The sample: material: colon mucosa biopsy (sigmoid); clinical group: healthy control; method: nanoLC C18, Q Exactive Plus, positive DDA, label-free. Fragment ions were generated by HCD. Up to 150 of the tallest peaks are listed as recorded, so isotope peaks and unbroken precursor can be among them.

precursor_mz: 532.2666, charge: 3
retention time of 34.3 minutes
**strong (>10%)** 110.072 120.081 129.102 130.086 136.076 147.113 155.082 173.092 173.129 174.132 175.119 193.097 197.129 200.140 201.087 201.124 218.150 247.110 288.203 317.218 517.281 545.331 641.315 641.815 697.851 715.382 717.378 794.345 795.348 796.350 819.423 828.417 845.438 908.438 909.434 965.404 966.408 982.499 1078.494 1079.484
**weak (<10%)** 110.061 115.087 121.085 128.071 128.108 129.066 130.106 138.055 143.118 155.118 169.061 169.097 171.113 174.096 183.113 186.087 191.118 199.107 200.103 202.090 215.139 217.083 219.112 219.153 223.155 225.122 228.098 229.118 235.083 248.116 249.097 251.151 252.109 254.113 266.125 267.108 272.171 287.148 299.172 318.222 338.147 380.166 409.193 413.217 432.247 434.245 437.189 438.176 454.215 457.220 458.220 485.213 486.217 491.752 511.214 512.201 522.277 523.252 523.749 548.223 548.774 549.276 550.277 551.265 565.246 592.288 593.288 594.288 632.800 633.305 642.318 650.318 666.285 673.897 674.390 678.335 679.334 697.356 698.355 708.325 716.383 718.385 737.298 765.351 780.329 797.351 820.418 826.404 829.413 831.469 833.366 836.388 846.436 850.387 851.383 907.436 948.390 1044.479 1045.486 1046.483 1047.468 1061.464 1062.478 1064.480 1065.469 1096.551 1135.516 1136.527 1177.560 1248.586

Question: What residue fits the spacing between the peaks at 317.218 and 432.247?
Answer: Observed difference: 115.029. Matching residue: aspartate (D). Residue mass: 115.027.

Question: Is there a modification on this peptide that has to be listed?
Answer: No, there is none to report.

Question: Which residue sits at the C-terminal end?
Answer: Residue: lysine (K).

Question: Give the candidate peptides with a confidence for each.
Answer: AEIGQNHQGDLDVAK
Confidence in the match: 0.99

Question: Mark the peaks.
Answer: y1 +K (147.113), y2 +A (218.150), y3 +V (317.218), y4 +D (432.247), y5 +L (545.331), y7 +GD (717.378), y8 +Q (845.438), y9 +H (982.499), y9++ (491.752), y10++ +N (548.774), y12++ +GQ (641.315), y13++ +I (697.851), b2 +AE (201.087), y1-H2O (129.102), y1-NH3 (130.086), y2-H2O (200.140), y2-NH3 (201.124), y8-NH3 (828.417), y12-NH3++ (632.800), a2 (173.092), int. IGQ (299.172), int. QNH (380.166), int. IGQN (413.217), int. GQNH (437.189), int. HQGD (438.176), H immonium (110.072), y1-H2O isotope (130.106), a2 isotope (174.096), b2 isotope (202.090), y2 isotope (219.153), y3 isotope (318.222), y10++ isotope (549.276), y12-NH3++ isotope (633.305), y12++ isotope (641.815), y12++ 2nd isotope (642.318), y13++ isotope (698.355), y7 isotope (718.385), y8 isotope (846.436)

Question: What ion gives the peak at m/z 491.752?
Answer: m/z 491.752 is labelled y9++, which refers to the last 9 residues (HQGDLDVAK), charge 2+.

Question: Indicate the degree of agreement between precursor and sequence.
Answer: m/z calculated: 532.2655. Resulting error: +2.0 ppm.

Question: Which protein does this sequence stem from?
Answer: N-acetylneuraminate-9-phosphate synthase (NANS, Q9NR45), residues 23 to 37.

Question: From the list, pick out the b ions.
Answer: b2.